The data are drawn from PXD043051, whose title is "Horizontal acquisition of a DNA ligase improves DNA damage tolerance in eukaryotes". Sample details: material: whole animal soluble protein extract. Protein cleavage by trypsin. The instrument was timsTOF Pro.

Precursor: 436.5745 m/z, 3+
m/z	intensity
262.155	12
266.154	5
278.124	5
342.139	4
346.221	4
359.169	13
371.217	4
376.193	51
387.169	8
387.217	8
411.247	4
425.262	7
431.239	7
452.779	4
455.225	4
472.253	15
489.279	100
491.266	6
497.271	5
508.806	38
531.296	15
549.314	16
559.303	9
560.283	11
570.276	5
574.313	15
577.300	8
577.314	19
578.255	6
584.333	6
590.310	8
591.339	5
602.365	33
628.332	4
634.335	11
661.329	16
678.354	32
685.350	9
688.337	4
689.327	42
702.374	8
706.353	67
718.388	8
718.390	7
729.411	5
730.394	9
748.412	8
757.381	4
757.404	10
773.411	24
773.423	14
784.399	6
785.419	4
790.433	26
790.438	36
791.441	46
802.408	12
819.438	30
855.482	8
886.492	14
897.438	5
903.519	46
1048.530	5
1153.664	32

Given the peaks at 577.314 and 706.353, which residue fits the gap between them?
The residue mass of glutamate (E) is 129.043, which matches the gap of 129.039.

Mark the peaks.
262.155: y2 +SR; 376.193: y3 +N; 489.279: y4 +L; 602.365: y5 +I; 590.310: y9²⁺; 577.314: b4; 706.353: b5 +E; 819.438: b6 +I; 359.169: y3-NH3; 472.253: y4-NH3; 431.239: b3-NH3; 559.303: b4-H2O; 560.283: b4-NH3; 688.337: b5-H2O; 689.327: b5-NH3; 802.408: b6-NH3; 549.314: a4; 678.354: a5; 791.441: a6; 578.255: int. RYEE

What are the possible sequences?
KRYEEILNSR
Confidence: 99%

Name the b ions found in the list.
b4, b5 and b6.

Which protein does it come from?
IF rod domain-containing protein (EDS130_LOCUS3752, A0A813RAY7, Adineta ricciae), residues 189 to 198 (other genes whose proteins hold it: 11).

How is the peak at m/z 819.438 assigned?
m/z 819.438 corresponds to b6, i.e. the first 6 residues (KRYEEI), charge 1+.